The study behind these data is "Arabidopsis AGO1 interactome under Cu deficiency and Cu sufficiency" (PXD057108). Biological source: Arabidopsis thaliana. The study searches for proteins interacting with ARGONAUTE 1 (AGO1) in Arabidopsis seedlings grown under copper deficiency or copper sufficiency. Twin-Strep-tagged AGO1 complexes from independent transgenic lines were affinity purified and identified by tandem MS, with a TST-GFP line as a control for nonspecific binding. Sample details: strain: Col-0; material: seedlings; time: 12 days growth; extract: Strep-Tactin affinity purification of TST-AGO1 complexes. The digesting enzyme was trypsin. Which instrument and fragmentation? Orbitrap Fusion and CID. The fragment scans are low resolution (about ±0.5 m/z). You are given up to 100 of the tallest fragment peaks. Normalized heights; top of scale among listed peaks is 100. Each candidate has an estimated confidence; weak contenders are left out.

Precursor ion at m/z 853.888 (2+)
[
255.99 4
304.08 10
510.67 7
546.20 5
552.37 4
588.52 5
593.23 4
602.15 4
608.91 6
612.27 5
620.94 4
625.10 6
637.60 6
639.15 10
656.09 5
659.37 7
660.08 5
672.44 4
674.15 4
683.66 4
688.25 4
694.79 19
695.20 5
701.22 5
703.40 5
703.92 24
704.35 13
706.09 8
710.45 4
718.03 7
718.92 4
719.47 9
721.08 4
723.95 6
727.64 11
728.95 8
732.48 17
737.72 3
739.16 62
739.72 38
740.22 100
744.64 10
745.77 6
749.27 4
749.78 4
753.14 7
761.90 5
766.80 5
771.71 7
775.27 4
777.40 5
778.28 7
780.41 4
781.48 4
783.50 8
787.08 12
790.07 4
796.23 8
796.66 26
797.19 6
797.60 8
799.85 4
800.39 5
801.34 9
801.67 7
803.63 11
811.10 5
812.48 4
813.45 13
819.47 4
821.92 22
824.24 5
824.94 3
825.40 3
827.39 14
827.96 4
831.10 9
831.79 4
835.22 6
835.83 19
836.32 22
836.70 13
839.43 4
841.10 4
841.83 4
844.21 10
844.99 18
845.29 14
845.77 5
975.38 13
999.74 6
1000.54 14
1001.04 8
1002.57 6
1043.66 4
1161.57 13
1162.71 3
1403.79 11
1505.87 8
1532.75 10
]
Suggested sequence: GKDEEEMRGEIEER (99%)
Mods: none
Formula: C67H111N21O29S
Monoisotopic mass: 1705.7577 Da
Matched intensity: 15%
Bond coverage: 7 of 13
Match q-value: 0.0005
Taxon: Arabidopsis thaliana
Measured neutral mass: 1705.761 Da
Identified fragments:
| m/z | ion |
|---|---|
| 703.92 | y11++ |
| 844.99 | precursor-H2O++ |
| 732.48 | y6+ |
| 975.38 | b8+ |
| 1161.57 | b10+ |
| 1403.79 | b12+ |
| 304.08 | y2+ |
| 1532.75 | b13+ |
| 801.34 | b7-H2O+ |
| 1002.57 | y8-NH3+ |
| 688.25 | b6+ |
| 819.47 | b7+ |
| 1162.71 | b10+ iso1 |